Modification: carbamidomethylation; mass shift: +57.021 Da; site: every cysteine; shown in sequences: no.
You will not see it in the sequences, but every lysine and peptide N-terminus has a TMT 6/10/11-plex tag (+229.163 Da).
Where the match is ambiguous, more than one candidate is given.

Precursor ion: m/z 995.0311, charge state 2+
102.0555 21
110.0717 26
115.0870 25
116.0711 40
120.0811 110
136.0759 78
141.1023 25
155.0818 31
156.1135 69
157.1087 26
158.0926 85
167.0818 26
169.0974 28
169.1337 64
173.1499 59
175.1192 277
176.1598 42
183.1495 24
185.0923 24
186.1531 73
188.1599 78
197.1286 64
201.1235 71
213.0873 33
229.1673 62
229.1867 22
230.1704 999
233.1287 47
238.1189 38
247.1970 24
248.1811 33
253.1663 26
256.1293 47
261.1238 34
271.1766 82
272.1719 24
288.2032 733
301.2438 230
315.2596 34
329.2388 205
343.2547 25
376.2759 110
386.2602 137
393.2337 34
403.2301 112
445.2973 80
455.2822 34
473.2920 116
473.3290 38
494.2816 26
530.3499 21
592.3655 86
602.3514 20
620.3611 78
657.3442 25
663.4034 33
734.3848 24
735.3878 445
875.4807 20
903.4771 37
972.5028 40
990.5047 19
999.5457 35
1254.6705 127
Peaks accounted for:
  175.12 y(1) +R
  288.20 y(2) +L
  403.23 y(3) +D
  999.55 y(9)
  1254.67 y(12) +PAS
  329.24 b(1) +V
  386.26 b(2) +G
  473.29 b(3) +S
  620.36 b(4) +F
  735.39 b(5) +D
  903.48 b(7) +PA
  990.50 b(8) +S
  157.11 y(1)-H2O
  158.09 y(1)-NH3
  271.18 y(2)-NH3
  455.28 b(3)-H2O
  602.35 b(4)-H2O
  972.50 b(8)-H2O
  301.24 a(1)
  445.30 a(3)
  592.37 a(4)
  875.48 a(7)
  141.10 PA-CO internal
  167.08 SP-H2O internal
  169.10 PA internal
  169.13 PV-CO internal
  185.09 SP internal
  197.13 PV internal
  213.09 DP internal
  238.12 PAS-H2O internal
  256.13 PAS internal
  120.08 imm F
  230.17 whole tag
ID: VGSFDPASPVLTADDLR - very strong
Modifications: only the fixed ones; Elemental formula: C85[13C]4H142N21[15N]O29; Theoretical neutral mass: 1988.0418 Da; Explained intensity: 78%; Cleavages seen: 10 of 16; Organism: Emiliania huxleyi; Measured neutral mass: 1988.048 Da

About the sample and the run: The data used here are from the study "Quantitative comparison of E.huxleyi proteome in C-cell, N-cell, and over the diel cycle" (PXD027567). The biological material was derived from Emiliania huxleyi. Protein cleavage by trypsin. The peptide ions were fragmented by HCD; the mass spectrometer was Q Exactive HF.